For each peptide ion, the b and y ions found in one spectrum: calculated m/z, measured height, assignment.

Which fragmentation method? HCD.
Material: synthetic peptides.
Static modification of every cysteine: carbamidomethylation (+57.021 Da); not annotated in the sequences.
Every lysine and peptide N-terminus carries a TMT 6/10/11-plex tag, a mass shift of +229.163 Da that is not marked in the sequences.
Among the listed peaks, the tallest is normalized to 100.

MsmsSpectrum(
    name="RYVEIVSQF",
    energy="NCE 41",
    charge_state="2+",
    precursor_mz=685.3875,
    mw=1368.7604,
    productMz=[166.0863, 294.1448, 386.2713, 389.2265, 445.7685, 495.3027, 538.8187, 549.3347, 602.8480, 648.4031, 777.4457, 890.5297, 989.5981, 1076.6301, 1204.6887],
    int=[14, 2, 10, 100, 24, 15, 7, 4, 3, 7, 97, 40, 10, 7, 2],
    assignment=["y1", "y2", "b1", "b4^2", "b5^2", "b6^2", "b7^2", "b2", "b8^2", "b3", "b4", "b5", "b6", "b7", "b8"]
)

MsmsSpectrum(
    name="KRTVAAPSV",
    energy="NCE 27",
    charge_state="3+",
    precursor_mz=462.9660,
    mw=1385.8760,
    productMz=[118.0863, 205.1183, 302.1711, 373.2082, 507.8448, 543.3634, 591.8898, 635.4058],
    int=[13, 3, 20, 1, 9, 100, 2, 61],
    assignment=["y1", "y2", "y3", "y4", "b5^2", "b6^2", "b7^2", "b8^2"]
)

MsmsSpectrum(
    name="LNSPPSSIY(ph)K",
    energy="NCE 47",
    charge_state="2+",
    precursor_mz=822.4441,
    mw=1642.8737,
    productMz=[343.2543, 376.2757, 457.2972, 544.3292, 619.3054, 641.3820, 732.3895, 819.4215, 906.4535, 912.4988, 1003.5063, 1100.5591],
    int=[55, 100, 64, 29, 19, 3, 5, 10, 6, 4, 9, 4],
    assignment=["b1", "y1", "b2", "b3", "y2", "b4", "y3", "y4", "y5", "b7", "y6", "y7"]
)

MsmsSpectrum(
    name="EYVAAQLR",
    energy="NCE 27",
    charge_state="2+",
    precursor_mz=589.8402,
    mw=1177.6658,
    productMz=[175.1190, 288.2030, 359.2128, 416.2616, 487.2987, 522.2761, 558.3358, 621.3445, 657.4042, 692.3817, 763.4188, 820.4676, 891.4774, 1004.5614],
    int=[100, 6, 78, 5, 10, 23, 27, 41, 22, 44, 44, 57, 60, 31],
    assignment=["y1", "y2", "b1", "y3", "y4", "b2", "y5", "b3", "y6", "b4", "b5", "y7", "b6", "b7"]
)

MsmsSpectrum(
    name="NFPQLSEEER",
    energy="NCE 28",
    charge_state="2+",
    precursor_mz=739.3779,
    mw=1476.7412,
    productMz=[175.1190, 304.1616, 344.2131, 433.2041, 491.2816, 567.7749, 649.2787, 716.3929, 829.4769, 916.5090, 987.4742, 1045.5516, 1134.5426, 1174.5941, 1303.6367],
    int=[74, 100, 76, 27, 100, 7, 18, 29, 25, 7, 83, 23, 26, 38, 22],
    assignment=["y1", "y2", "b1", "y3", "b2", "y9^2", "y5", "b4", "b5", "b6", "y8", "b7", "y9", "b8", "b9"]
)

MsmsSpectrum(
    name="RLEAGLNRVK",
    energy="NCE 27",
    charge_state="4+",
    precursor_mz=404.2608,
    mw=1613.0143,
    productMz=[193.6393, 314.7026, 316.2263, 350.2212, 373.2477, 376.2757, 378.7319, 380.5664, 413.5892, 429.7898, 435.2740, 458.3005, 475.3441, 492.2954, 493.8191, 558.3403, 614.8824],
    int=[8, 31, 3, 3, 13, 100, 23, 82, 19, 11, 34, 87, 37, 26, 77, 10, 10],
    assignment=["b1^2", "b3^2", "y3^2", "b4^2", "y4^2", "y1", "b5^2", "b8^3", "b9^3", "y5^2", "b6^2", "y6^2", "y2", "b7^2", "y7^2", "y8^2", "y9^2"]
)

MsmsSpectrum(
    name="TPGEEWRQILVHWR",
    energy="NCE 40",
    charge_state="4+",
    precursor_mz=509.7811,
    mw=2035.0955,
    productMz=[175.1190, 249.6322, 331.2179, 355.7085, 361.1983, 485.2921, 498.2572, 543.2825, 554.3303, 597.3256, 607.3118, 614.3347, 647.3700, 663.8538, 710.4097, 711.8913, 720.3959, 743.3773, 769.9301, 804.9233, 823.4937, 853.4497, 929.4566, 951.5523],
    int=[89, 49, 84, 3, 80, 41, 99, 90, 4, 66, 100, 31, 12, 49, 23, 9, 33, 26, 5, 10, 5, 6, 5, 5],
    assignment=["y1", "y3^2", "b1", "y5^2", "y2", "b3", "y3", "b7^2", "y8^2", "y4", "b8^2", "b4", "y9^2", "b9^2", "y5", "y10^2", "b10^2", "b5", "b11^2", "y12^2", "y6", "y13^2", "b6", "y7"]
)

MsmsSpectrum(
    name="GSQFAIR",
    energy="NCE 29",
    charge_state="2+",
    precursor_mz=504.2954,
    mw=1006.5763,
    productMz=[175.1190, 287.1917, 288.2030, 359.2401, 361.2032, 374.2237, 502.2823, 506.3085, 634.3671, 649.3507, 720.3878, 721.3992, 833.4719],
    int=[77, 3, 3, 2, 3, 2, 25, 4, 7, 34, 100, 15, 53],
    assignment=["y1", "b1", "y2", "y3", "y6^2", "b2", "b3", "y4", "y5", "b4", "b5", "y6", "b6"]
)

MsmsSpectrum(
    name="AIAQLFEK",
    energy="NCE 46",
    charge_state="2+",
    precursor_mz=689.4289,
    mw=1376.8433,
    productMz=[301.2073, 376.2757, 414.2914, 485.3285, 505.3183, 613.3871, 652.3867, 726.4711, 765.4708, 873.5396, 893.5294, 964.5665, 1002.5822, 1077.6505],
    int=[100, 27, 52, 43, 15, 49, 18, 12, 8, 3, 2, 5, 1, 1],
    assignment=["b1", "y1", "b2", "b3", "y2", "b4", "y3", "b5", "y4", "b6", "y5", "y6", "b7", "y7"]
)

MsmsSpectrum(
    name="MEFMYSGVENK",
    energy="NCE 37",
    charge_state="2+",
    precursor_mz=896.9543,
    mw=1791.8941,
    productMz=[361.2107, 376.2757, 490.2533, 490.3187, 619.3613, 637.3217, 718.4297, 768.3622, 775.4511, 862.4832, 931.4255, 1018.4575, 1025.5465, 1075.4790, 1156.5870, 1174.5474, 1417.6329, 1432.6980],
    int=[49, 37, 100, 36, 34, 78, 9, 70, 26, 35, 32, 17, 22, 26, 12, 13, 4, 5],
    assignment=["b1", "y1", "b2", "y2", "y3", "b3", "y4", "b4", "y5", "y6", "b5", "b6", "y7", "b7", "y8", "b8", "b10", "y10"]
)

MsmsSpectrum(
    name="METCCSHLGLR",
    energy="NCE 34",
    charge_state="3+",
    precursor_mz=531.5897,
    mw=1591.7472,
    productMz=[175.1190, 288.2030, 298.1874, 341.7034, 345.2245, 361.2107, 458.3085, 490.2533, 591.3010, 595.3674, 682.3995, 751.3316, 842.4301, 911.3622, 998.3943, 1002.4608, 1103.5084, 1232.5510],
    int=[100, 7, 15, 2, 56, 27, 75, 64, 50, 41, 31, 28, 20, 17, 19, 7, 6, 7],
    assignment=["y1", "y2", "y5^2", "y6^2", "y3", "b1", "y4", "b2", "b3", "y5", "y6", "b4", "y7", "b5", "b6", "y8", "y9", "y10"]
)

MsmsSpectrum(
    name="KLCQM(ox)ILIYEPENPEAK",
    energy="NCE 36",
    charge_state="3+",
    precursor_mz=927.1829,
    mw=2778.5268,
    productMz=[294.2177, 337.2077, 350.7597, 376.2757, 394.2292, 430.7751, 447.3128, 494.8043, 507.2769, 568.3220, 576.3555, 587.4281, 624.8641, 673.4082, 681.4061, 700.5121, 737.9481, 787.4511, 819.4798, 860.5428, 884.0011, 916.4937, 988.6014, 1013.5465, 1135.6368, 1142.5891, 1248.7208, 1305.6525, 1361.8049, 1418.7365, 1474.8890, 1531.8206, 1637.9523, 1766.9949],
    int=[2, 9, 2, 29, 3, 5, 39, 33, 8, 75, 11, 9, 76, 100, 91, 5, 39, 31, 7, 3, 6, 10, 9, 87, 5, 14, 5, 19, 6, 6, 4, 2, 1, 2],
    assignment=["b1^2", "y4^2", "b2^2", "y1", "y5^2", "b3^2", "y2", "b4^2", "y7^2", "b5^2", "y3", "b1", "b6^2", "y4", "b7^2", "b2", "b8^2", "y5", "b9^2", "b3", "b10^2", "y6", "b4", "y7", "b5", "y8", "b6", "y9", "b7", "y10", "b8", "y11", "b9", "b10"]
)

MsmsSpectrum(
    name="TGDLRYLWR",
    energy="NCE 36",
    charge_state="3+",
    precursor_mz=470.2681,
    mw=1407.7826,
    productMz=[175.1190, 331.2179, 361.1983, 386.7294, 388.2393, 397.2270, 453.7690, 468.2610, 474.2823, 503.2663, 524.8030, 616.3503, 617.8427, 637.3456],
    int=[19, 2, 4, 4, 4, 2, 100, 3, 6, 65, 3, 2, 2, 16],
    assignment=["y1", "b1", "y2", "b5^2", "b2", "y5^2", "y6^2", "b6^2", "y3", "b3", "b7^2", "b4", "b8^2", "y4"]
)